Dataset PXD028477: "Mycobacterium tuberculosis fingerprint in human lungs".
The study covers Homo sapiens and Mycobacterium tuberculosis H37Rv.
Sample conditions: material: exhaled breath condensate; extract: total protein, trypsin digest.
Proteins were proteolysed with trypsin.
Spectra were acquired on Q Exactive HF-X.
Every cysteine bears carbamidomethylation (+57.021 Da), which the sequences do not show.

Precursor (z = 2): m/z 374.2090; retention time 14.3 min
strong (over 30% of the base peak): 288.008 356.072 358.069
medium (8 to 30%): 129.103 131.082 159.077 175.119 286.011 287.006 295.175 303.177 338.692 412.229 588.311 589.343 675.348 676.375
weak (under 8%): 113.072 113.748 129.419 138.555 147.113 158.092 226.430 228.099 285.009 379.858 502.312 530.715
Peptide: ASSAKQR - 98%
Elemental formula: C29H54N12O11
Calculated mass: 746.4035 Da
Matched intensity: 28%
Bonds covered: 5 of 6
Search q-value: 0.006
Protein: Albumin (ALB, P02768)
Residues: 215-221
Species: Homo sapiens
Measured neutral mass: 746.403 Da
Order not fixed by the main ion series: A4-K5
Explained peaks: 175.119 (y1 +R), 303.177 (y2 +Q), 502.312 (y4 +AK), 589.343 (y5 +S), 295.175 (y5++), 676.375 (y6 +S), 338.692 (y6++), 159.077 (b2 +AS), 158.092 (y1-NH3), 228.099 (b3-H2O), 131.082 (a2)